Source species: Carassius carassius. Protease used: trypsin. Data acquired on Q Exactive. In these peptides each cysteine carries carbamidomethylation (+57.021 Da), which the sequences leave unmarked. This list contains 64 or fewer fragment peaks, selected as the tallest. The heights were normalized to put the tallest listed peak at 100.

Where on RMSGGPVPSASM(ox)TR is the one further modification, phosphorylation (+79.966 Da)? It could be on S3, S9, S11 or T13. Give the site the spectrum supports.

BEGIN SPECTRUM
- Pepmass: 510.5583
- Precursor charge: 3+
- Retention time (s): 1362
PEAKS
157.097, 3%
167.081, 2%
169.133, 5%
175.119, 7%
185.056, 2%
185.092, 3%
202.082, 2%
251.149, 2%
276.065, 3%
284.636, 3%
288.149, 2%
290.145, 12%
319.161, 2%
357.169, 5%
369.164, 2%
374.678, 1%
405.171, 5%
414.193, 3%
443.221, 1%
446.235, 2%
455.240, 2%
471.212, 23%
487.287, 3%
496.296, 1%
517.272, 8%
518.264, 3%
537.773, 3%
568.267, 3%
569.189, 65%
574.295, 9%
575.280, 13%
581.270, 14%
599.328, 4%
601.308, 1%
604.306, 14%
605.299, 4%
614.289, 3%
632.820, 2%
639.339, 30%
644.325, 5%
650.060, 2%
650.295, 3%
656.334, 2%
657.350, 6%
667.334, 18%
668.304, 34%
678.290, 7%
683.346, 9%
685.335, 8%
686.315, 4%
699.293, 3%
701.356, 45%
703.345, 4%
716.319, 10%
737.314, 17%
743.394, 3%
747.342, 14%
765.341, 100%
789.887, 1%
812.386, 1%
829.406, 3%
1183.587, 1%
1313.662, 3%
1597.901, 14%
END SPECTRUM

It sits on S3: RMS(ph)GGPVPSASM(ox)TR. Localization to S3 is in line with b5 at 569.189 and y6 at 668.304; localization to S9 is not. What is seen for b5 at 569.189, y5 at 581.270 and y6 at 668.304 fits S3 and does not fit S11. It is S3, and not T13, that fits b5 at 569.189, y5 at 581.270 and y6 at 668.304.

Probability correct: 99%
Annotated peaks:
- b5, 569.189
- y7-CH4SO, 701.356
- y6, 668.304
- b5-H3PO4, 471.212
- b7-H3PO4, 667.334
- y5, 581.270
- y6-CH4SO, 604.306
- y7-H2O, 747.342
- y5-CH4SO, 517.272
- y1, 175.119
- b3-H3PO4, 357.169
- b6-H3PO4, 568.267
- b6-H3PO4++, 284.636
- internal PS-CO, 157.097
- internal PS, 185.092
- y6-H2O, 650.295
- b4-H3PO4, 414.193
- y4-CH4SO, 446.235
- b2, 288.149
- internal PS-H2O, 167.081